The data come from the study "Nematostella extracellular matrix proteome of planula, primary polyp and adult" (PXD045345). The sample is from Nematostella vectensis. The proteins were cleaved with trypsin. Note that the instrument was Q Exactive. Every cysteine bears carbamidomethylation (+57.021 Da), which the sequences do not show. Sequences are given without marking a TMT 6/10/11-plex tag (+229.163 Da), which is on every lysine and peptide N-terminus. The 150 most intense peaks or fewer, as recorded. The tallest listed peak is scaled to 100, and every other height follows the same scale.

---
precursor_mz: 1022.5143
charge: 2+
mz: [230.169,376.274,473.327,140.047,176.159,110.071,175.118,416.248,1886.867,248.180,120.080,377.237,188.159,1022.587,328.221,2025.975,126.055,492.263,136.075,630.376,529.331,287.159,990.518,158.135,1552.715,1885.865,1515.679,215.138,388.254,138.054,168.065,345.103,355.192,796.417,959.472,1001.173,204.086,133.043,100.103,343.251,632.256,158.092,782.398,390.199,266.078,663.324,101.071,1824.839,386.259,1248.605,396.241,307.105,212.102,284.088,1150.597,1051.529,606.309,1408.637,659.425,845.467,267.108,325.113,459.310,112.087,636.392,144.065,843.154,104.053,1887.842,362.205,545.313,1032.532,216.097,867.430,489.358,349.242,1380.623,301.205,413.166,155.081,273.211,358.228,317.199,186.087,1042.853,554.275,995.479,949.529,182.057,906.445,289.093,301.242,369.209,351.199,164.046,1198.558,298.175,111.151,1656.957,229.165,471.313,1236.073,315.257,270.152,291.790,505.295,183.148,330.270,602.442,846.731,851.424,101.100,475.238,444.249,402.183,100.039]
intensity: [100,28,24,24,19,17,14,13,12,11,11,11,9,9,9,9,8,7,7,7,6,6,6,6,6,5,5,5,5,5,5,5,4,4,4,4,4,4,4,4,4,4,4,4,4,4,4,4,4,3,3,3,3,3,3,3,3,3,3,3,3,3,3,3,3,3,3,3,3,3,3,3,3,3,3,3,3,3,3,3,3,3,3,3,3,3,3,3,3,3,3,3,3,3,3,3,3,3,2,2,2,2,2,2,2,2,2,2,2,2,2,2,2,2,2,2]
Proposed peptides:
- WLTSQ(deam)WSECYPK (85%)
Modifications: deamidation on Q5
Elemental formula: C89[13C]8H140N18[15N]2O26S
Calculated monoisotopic mass: 2043.0177 Da
Explained intensity: 32%
Cleavages seen: 8 of 11
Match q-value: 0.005
From protein: PLAC domain-containing protein (NEMVEDRAFT_v1g99266, A7RZX8)
Residues: 369-380
Neutral mass: 2043.014 Da
Order taken from the database: S4-W6, S7-E8
Peak assignments: immonium C(cam) = 133.043 | immonium Y = 136.075 | cleaved tag = 230.169 | y1 = 376.274 | a1 = 388.254 | b1 = 416.248 | y2 = 473.327 | b2 = 529.331 | b3 = 630.376 | y3 = 636.392 | y4 = 796.417 | b6 = 1032.532 | b8 = 1248.605 | b9 = 1408.637